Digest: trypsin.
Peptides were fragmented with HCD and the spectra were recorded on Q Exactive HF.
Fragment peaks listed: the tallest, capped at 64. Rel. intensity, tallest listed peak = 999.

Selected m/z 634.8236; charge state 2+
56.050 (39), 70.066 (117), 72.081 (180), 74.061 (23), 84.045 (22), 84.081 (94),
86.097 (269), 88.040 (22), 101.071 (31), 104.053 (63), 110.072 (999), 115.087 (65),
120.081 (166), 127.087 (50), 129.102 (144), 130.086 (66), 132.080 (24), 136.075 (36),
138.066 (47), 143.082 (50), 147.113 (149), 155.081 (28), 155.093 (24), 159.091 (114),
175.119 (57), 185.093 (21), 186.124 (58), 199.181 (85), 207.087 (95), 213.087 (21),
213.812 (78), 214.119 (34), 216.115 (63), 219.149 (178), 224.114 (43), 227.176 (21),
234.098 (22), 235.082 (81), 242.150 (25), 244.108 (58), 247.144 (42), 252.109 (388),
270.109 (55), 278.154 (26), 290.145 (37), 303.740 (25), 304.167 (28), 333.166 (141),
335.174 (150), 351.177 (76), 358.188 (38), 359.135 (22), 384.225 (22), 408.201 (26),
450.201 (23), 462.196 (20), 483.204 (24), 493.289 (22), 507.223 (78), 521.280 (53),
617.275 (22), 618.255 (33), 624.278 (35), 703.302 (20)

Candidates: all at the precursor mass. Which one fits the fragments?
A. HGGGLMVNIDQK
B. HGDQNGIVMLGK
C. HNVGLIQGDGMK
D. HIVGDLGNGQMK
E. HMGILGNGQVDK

C, HNVGLIQGDGMK. Per candidate, the matched b and y ions number 2 for A, 1 for B, 9 for C, 2 for D and 1 for E.

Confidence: 99%
Assignments:
- 147.113: y1+
- 278.154: y2+
- 335.174: y3+
- 450.201: y4+
- 507.223: y5+
- 252.109: b2+
- 351.177: b3+
- 408.201: b4+
- 521.280: b5+
- 129.102: y1-H2O+
- 130.086: y1-NH3+
- 617.275: y6-H2O+
- 618.255: y6-NH3+
- 234.098: b2-H2O+
- 235.082: b2-NH3+
- 333.166: b3-H2O+
- 224.114: a2+
- 493.289: a5+
- 186.124: NV-CO internal
- 199.181: LI-CO internal
- 214.119: NV internal
- 227.176: LI internal
- 242.150: IQ internal
- 384.225: NVGL internal
- 72.081: immonium V
- 84.045: immonium Q-NH3
- 84.081: immonium K-NH3
- 86.097: immonium L/I
- 88.040: immonium D
- 101.071: immonium Q
- 104.053: immonium M
- 110.072: immonium H